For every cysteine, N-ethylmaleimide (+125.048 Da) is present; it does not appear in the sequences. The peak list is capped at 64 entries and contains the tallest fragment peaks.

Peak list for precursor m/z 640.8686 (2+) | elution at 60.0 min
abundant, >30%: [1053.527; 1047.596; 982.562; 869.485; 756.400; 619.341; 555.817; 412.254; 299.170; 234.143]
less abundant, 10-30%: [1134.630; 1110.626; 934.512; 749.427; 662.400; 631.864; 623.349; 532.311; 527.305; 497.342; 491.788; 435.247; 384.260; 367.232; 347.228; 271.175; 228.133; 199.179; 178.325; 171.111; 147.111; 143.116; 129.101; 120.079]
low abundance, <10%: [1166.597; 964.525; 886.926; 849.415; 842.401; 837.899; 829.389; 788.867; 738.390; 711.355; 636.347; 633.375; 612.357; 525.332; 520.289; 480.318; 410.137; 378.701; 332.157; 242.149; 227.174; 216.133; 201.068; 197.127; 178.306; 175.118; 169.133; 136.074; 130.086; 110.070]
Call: GLGALLHSGQISK
Conf.: 99%
Theoretical neutral mass: 1279.7248 Da; Mass error: -1.7 ppm; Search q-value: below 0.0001; Peptide ends: one end was not made by the enzyme
Matched peaks: 147.11: y1+, 234.14: y2+, 347.23: y3+, 532.31: y5+, 619.34: y6+, 756.40: y7+, 378.70: y7++, 869.49: y8+, 435.25: y8++, 982.56: y9+, 491.79: y9++, 527.31: y10++, 1110.63: y11+, 555.82: y11++, 612.36: y12++, 171.11: b2+, 228.13: b3+, 299.17: b4+, 412.25: b5+, 525.33: b6+, 662.40: b7+, 749.43: b8+, 934.51: b10+, 1047.60: b11+, 1134.63: b12+, 129.10: y1-H2O+, 130.09: y1-NH3+, 216.13: y2-H2O+, 738.39: y7-H2O+, 143.12: a2+, 271.18: a4+, 384.26: a5+, 497.34: a6+, 631.86: precursor-H2O++, 199.18: int(LL-CO), 227.17: int(LL), 242.15: int(QI), 110.07: imm. H

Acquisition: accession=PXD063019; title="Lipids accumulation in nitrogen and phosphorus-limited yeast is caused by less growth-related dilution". Organisms in this study: Yarrowia lipolytica and Rhodotorula toruloides. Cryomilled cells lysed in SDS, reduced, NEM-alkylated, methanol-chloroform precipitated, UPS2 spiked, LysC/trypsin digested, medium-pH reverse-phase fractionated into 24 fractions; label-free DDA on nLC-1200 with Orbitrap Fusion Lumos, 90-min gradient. Sample conditions: strain: IFO0880; material: cells; method: label-free data-dependent acquisition, Orbitrap Fusion Lumos. Protease for the digest: trypsin. The fragmentation method was HCD.